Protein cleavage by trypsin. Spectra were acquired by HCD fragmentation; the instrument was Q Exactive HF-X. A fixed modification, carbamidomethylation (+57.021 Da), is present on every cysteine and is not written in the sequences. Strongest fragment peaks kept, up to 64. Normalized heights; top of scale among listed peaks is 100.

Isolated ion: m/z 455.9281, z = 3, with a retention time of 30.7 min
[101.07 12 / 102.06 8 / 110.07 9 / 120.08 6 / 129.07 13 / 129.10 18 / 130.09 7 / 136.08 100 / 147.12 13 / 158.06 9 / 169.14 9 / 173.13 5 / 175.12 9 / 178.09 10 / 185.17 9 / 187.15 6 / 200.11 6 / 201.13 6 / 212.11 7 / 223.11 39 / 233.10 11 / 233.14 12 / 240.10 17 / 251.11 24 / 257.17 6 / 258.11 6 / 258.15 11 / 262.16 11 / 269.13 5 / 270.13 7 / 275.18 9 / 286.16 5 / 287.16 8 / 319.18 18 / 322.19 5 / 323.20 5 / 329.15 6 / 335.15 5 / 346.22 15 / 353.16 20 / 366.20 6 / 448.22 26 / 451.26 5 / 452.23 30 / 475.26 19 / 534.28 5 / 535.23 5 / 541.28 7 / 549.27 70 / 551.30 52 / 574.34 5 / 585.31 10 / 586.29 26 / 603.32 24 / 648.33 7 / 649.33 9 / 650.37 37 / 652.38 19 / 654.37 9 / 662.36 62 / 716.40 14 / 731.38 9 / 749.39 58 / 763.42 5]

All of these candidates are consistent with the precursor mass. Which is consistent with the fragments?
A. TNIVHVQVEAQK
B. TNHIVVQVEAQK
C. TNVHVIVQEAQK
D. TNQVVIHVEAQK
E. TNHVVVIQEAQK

Answer: E

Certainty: 99%
Fragment annotation: 551.30 = b5, 650.37 = b6, 452.23 = b4, 586.29 = y5-NH3, 603.32 = y5, 353.16 = b3, 475.26 = y4, 129.10 = y1-H2O, 716.40 = y6, 147.12 = y1, 101.07 = imm. Q, 258.15 = y2-NH3, 585.31 = y5-H2O, 110.07 = imm. H, 275.18 = y2, 102.06 = imm. E, 130.09 = y1-NH3, 329.15 = internal QEA, 257.17 = y2-H2O, 335.15 = b3-H2O, 534.28 = b5-NH3